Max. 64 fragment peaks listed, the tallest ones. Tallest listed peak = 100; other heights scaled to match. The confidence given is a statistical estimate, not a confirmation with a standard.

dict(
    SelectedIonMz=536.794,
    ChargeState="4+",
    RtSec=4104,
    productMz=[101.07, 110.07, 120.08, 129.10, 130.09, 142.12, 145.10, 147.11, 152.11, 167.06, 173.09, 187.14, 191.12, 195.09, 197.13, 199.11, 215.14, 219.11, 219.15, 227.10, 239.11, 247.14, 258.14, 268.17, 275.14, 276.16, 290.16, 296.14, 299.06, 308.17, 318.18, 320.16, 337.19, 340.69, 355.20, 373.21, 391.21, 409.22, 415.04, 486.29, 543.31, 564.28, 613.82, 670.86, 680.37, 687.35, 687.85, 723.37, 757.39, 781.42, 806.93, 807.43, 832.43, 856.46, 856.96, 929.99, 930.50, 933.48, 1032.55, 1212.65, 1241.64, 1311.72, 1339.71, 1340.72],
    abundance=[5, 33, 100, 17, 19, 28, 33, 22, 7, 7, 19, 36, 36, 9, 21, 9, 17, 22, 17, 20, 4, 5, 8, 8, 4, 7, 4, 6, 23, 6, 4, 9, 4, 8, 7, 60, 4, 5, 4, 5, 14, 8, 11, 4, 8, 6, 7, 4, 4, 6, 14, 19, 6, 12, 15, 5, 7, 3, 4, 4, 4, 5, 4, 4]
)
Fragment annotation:
  110.07 immonium H
  120.08 immonium F
  129.10 y1-H2O
  130.09 y1-NH3
  145.10 internal TA-CO
  147.11 y1
  173.09 internal TA
  187.14 a2
  191.12 internal AF-CO
  195.09 internal HG
  197.13 b2-H2O
  199.11 internal PE-CO
  215.14 b2
  219.11 internal AF
  219.15 internal FV-CO
  227.10 internal PE
  239.11 internal TH
  247.14 internal FV
  258.14 y2-H2O
  268.17 b3-H2O
  276.16 y2
  296.14 internal THG
  308.17 internal HGL
  318.18 internal AFV
  320.16 internal TAF
  340.69 y6++
  355.20 y3-H2O
  373.21 y3
  391.21 y7++
  409.22 internal THGL
  486.29 y4
  543.31 y5
  680.37 y6
  757.39 y14++
  781.42 y7
  806.93 y15++
  807.43 y15++ isotope
  856.46 y16++
  856.96 y16++ isotope
  929.99 y17++
  930.50 y17++ isotope
Sequence: ITAFVVERSFGGVTHGLPEK, confident
PTMs: none | Formula: C98H154N26O28 | Explained intensity: 81% | Bonds covered: 12 of 19 | Protein match: Very long-chain specific acyl-CoA dehydrogenase, mitochondrial (Acadvl, P50544) | Species: Mus musculus | Observed mass: 2143.147 Da

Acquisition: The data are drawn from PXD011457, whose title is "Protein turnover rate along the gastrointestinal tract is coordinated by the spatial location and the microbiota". Origin (species): Mus musculus. Experimental condition: fraction: SAX fraction pH 3. Enzymatic digestion was performed using trypsin. Frag. method: HCD.